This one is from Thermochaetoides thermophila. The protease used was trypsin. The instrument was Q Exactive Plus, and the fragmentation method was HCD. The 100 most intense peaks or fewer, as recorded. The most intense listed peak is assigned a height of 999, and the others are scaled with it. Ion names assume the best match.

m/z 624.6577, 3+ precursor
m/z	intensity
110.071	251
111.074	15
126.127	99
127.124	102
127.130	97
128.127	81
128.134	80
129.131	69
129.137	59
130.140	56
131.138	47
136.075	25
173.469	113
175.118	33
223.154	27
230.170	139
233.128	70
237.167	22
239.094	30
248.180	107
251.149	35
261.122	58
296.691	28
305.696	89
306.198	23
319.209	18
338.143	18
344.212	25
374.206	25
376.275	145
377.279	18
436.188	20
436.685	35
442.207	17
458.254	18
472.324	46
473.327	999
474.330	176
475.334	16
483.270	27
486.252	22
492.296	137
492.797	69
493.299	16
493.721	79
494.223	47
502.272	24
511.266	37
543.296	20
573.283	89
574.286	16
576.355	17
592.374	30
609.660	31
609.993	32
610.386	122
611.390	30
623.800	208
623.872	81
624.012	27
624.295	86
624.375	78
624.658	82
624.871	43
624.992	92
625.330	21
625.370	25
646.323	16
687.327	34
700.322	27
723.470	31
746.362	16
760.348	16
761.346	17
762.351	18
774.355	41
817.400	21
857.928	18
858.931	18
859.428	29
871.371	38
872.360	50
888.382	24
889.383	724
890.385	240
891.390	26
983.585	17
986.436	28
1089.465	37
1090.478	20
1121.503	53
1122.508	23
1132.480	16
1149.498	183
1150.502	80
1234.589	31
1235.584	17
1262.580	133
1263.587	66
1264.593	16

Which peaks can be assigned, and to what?
y1 +K[TMT6plex]: 376.275
y2 +P: 473.327
y2^2+: 237.167
y3 +H: 610.386
y3^2+: 305.696
y4 +L: 723.470
y6 +PY: 983.585
y6^2+: 492.296
b1 +[TMT6plex]-N: 344.212
b2 +N: 458.254
b3 +D: 573.283
b4 +N: 687.327
b5 +S: 774.355
b6 +D: 889.383
b7 +P: 986.436
b8 +Y: 1149.498
b9 +L: 1262.580
b10^2+ +H: 700.322
y3-H2O: 592.374
b6-H2O: 871.371
b6-NH3: 872.360
b8-NH3: 1132.480
a5: 746.362
a8: 1121.503
a9: 1234.589
precursor^3+: 624.658
internal LH-CO: 223.154
internal PY-CO: 233.128
internal LH: 251.149
internal PY: 261.122
internal PYL: 374.206
internal PYLH: 511.266
imm(H): 110.071
imm(Y): 136.075
whole tag: 230.170
reporter ion: 126.127
reporter ion: 127.124
reporter ion: 127.130
reporter ion: 128.127
reporter ion: 128.134
reporter ion: 129.131
reporter ion: 129.137
reporter ion: 130.140
reporter ion: 131.138
imm(H) M+1: 111.074
y3^2+ M+1: 306.198
y1 M+1: 377.279
y2 M+1: 474.330
y2 M+2: 475.334
y6^2+ M+1: 492.797
y6^2+ M+2: 493.299
b3 M+1: 574.286
y3 M+1: 611.390
precursor^3+ M+1: 624.992
precursor^3+ M+2: 625.330
b6 M+1: 890.385
b6 M+2: 891.390
a8 M+1: 1122.508
b8 M+1: 1150.502
a9 M+1: 1235.584
b9 M+1: 1263.587
b9 M+2: 1264.593

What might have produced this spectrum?
[TMT6plex]-NNDNSDPYLHPK[TMT6plex] (0.99)

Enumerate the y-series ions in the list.
y1, y2, y3, y4 and y6.

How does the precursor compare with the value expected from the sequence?
Against the calculated m/z of 624.6599, the error is -3.5 ppm.

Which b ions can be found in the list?
b1, b2, b3, b4, b5, b6, b7, b8, b9 and b10.